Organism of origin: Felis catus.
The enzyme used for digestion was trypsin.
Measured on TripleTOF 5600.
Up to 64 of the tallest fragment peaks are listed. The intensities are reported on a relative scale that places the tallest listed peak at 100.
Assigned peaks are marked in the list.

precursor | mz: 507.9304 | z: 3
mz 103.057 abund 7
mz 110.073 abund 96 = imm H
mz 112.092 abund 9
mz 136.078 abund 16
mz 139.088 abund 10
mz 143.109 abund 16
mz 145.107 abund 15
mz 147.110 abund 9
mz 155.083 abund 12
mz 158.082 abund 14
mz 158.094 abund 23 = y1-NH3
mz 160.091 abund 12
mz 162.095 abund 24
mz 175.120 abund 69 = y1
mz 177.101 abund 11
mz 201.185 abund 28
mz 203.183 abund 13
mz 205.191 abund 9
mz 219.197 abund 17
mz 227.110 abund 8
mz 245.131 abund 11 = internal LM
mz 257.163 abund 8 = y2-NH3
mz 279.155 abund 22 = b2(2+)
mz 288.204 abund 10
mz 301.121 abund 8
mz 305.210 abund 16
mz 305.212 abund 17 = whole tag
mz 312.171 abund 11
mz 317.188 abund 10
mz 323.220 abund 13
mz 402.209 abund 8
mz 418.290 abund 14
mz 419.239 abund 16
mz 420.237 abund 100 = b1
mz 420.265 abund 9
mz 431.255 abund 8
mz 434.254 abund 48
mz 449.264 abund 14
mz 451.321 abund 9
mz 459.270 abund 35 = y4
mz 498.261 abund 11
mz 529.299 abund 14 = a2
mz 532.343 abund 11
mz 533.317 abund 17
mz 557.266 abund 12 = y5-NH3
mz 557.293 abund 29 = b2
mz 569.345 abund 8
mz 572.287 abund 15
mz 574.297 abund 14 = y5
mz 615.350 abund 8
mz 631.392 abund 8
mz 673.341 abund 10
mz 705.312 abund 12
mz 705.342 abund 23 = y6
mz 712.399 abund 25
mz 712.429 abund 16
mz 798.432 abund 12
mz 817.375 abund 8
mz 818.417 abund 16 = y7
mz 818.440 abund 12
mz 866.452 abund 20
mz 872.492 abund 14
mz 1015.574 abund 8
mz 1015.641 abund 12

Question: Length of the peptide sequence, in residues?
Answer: Number of residues: 10.

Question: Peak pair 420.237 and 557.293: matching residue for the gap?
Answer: The residue mass of histidine (H) is 137.059, which matches the gap of 137.056.

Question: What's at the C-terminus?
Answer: R (arginine).

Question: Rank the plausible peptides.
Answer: (+304.21)-DHFLMDGQVR, very high, 99%

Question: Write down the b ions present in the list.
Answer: b1 and b2.

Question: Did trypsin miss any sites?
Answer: None.